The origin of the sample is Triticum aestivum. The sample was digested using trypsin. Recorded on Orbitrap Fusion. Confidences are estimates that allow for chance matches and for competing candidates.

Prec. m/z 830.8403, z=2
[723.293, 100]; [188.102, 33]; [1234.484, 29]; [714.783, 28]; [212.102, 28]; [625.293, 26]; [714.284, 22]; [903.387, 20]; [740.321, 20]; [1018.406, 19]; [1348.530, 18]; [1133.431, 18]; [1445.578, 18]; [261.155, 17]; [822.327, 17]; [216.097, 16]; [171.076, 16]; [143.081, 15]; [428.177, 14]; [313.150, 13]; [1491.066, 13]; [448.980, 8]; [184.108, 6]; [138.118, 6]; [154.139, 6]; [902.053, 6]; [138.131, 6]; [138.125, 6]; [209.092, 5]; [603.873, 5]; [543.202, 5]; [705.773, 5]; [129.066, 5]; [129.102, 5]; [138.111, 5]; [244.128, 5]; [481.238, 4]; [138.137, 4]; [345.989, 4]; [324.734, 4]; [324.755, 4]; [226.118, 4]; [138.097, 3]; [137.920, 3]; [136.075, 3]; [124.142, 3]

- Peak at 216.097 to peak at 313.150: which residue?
  The difference is 97.053, which corresponds to proline (P), residue mass 97.053.

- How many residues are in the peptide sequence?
  Number of residues: 15.

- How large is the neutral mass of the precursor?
  With 1.00728 as the proton mass, (m/z − 1.00728) × 2 = 1659.666 Da.

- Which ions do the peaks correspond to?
  261.155 -> y2 +NK, 481.238 -> y4 +GY, 625.293 -> y6 +GS, 740.321 -> y7 +D, 903.387 -> y8 +Y, 1018.406 -> y9 +D, 1133.431 -> y10 +D, 1234.484 -> y11 +T, 1348.530 -> y12 +N, 1445.578 -> y13 +P, 723.293 -> y13++, 216.097 -> b2 +NT, 313.150 -> b3 +P, 129.102 -> y1-H2O, 244.128 -> y2-NH3, 714.284 -> y13-H2O++, 714.783 -> y13-NH3++, 188.102 -> a2, 822.327 -> parent-NH3++, 184.108 -> PN-CO internal, 212.102 -> PN internal, 428.177 -> PNTD internal, 543.202 -> PNTDD internal, 136.075 -> imm. Y

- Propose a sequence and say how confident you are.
  NTPNTDDYDGSGYNK, confident

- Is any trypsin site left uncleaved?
  No, none.